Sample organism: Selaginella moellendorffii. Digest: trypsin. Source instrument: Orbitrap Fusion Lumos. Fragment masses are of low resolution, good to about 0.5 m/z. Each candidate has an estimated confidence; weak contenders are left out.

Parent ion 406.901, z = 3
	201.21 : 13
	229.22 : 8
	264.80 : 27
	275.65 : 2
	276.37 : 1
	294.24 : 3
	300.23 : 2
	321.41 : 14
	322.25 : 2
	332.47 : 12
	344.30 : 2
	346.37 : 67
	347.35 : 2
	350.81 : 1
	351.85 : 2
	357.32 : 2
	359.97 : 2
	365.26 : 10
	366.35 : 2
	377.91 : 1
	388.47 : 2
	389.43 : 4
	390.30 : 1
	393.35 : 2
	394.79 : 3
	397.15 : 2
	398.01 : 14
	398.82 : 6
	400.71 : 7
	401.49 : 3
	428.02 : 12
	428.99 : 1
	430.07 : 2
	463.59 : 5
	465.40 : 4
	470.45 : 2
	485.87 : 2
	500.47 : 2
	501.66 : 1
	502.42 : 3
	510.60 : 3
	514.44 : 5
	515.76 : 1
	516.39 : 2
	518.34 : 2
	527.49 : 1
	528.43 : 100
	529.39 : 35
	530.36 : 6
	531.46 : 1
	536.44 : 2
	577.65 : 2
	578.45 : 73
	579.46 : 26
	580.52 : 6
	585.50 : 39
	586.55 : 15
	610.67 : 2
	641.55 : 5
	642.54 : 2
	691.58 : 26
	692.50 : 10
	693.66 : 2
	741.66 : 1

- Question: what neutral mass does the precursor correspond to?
  M = (m/z − 1.00728) × 3 = 1217.681 Da.

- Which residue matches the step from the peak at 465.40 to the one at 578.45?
  The distance between the peaks is 113.05, which fits the residue mass of leucine or isoleucine (L/I), 113.08.

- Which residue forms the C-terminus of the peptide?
  Lysine, i.e. K.

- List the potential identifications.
  VHVEIIYAFK [99%]

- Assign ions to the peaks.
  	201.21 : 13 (none)
	229.22 : 8 (none)
	264.80 : 27 (y4²⁺)
	275.65 : 2 (none)
	276.37 : 1 (none)
	294.24 : 3 (y2)
	300.23 : 2 (none)
	321.41 : 14 (y5²⁺)
	322.25 : 2 (none)
	332.47 : 12 (none)
	344.30 : 2 (none)
	346.37 : 67 (b6²⁺)
	347.35 : 2 (none)
	350.81 : 1 (none)
	351.85 : 2 (none)
	357.32 : 2 (none)
	359.97 : 2 (none)
	365.26 : 10 (y3)
	366.35 : 2 (y3 iso1)
	377.91 : 1 (none)
	388.47 : 2 (none)
	389.43 : 4 (none)
	390.30 : 1 (none)
	393.35 : 2 (none)
	394.79 : 3 (none)
	397.15 : 2 (none)
	398.01 : 14 (none)
	398.82 : 6 (none)
	400.71 : 7 (none)
	401.49 : 3 (none)
	428.02 : 12 (b7²⁺)
	428.99 : 1 (none)
	430.07 : 2 (none)
	463.59 : 5 (none)
	465.40 : 4 (b4)
	470.45 : 2 (none)
	485.87 : 2 (none)
	500.47 : 2 (none)
	501.66 : 1 (none)
	502.42 : 3 (none)
	510.60 : 3 (none)
	514.44 : 5 (none)
	515.76 : 1 (none)
	516.39 : 2 (none)
	518.34 : 2 (none)
	527.49 : 1 (none)
	528.43 : 100 (y4)
	529.39 : 35 (y4 iso1)
	530.36 : 6 (none)
	531.46 : 1 (none)
	536.44 : 2 (none)
	577.65 : 2 (none)
	578.45 : 73 (b5)
	579.46 : 26 (b5 iso1)
	580.52 : 6 (none)
	585.50 : 39 (none)
	586.55 : 15 (none)
	610.67 : 2 (none)
	641.55 : 5 (y5)
	642.54 : 2 (y5 iso1)
	691.58 : 26 (b6)
	692.50 : 10 (b6 iso1)
	693.66 : 2 (none)
	741.66 : 1 (none)